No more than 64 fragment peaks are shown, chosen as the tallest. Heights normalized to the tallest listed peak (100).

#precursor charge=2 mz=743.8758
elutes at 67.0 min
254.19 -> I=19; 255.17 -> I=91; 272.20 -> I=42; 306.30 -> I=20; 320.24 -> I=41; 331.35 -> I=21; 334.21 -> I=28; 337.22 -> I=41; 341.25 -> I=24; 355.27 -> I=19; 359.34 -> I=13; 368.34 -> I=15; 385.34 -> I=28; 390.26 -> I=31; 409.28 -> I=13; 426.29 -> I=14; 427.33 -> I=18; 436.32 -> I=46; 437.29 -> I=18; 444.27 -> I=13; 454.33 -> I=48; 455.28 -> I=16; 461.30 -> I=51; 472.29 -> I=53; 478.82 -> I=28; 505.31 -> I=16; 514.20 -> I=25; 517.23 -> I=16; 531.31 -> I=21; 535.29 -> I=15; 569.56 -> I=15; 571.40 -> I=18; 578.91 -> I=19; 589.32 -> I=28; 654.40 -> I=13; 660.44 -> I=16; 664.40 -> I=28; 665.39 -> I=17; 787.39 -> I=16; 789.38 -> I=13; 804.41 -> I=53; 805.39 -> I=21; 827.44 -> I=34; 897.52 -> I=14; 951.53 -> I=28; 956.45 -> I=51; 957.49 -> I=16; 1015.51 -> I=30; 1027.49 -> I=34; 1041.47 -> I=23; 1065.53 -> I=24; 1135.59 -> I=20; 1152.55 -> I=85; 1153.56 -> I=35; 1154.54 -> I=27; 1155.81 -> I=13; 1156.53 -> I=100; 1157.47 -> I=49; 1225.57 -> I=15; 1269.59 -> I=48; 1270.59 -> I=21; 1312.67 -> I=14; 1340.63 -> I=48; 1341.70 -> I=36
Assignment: DRLSPEEEAELAK
Reliability: 0.99
Other possibilities: none
Molecular formula: C62H103N17O25
Calculated monoisotopic mass: 1485.7311 Da
Matched intensity: 49%
Backbone bonds with an ion: 10 of 12
Order not shown by the fragments: D1-R2, P5-E6
What each peak is: 254.19 (b_2-H2O+); 255.17 (b_2-NH3+); 272.20 (b_2+); 331.35 (y_3+); 368.34 (b_3-NH3+); 385.34 (b_3+); 444.27 (a_4+); 454.33 (b_4-H2O+); 472.29 (b_4+); 478.82 (b_8++); 531.31 (y_5+); 578.91 (b_10++); 660.44 (y_6+); 789.38 (y_7+); 827.44 (b_7+); 956.45 (b_8+); 957.49 (b_8+ 13C); 1015.51 (y_9+); 1027.49 (b_9+); 1156.53 (b_10+); 1157.47 (b_10+ 13C); 1269.59 (b_11+); 1270.59 (b_11+ 13C); 1312.67 (a_12+); 1340.63 (b_12+); 1341.70 (b_12+ 13C)

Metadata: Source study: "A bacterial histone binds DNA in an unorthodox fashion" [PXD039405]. Experimental condition: organism: Bdellovibrio bacteriovorus; material: cells; extract: sucrose gradient top fraction (soluble cytosolic proteins); method: LTQ Orbitrap Velos, CID, 120 min stepped gradient. Digestion: trypsin. For these spectra the fragmentation method was CID. Fragment masses are of low resolution, good to about 0.5 m/z.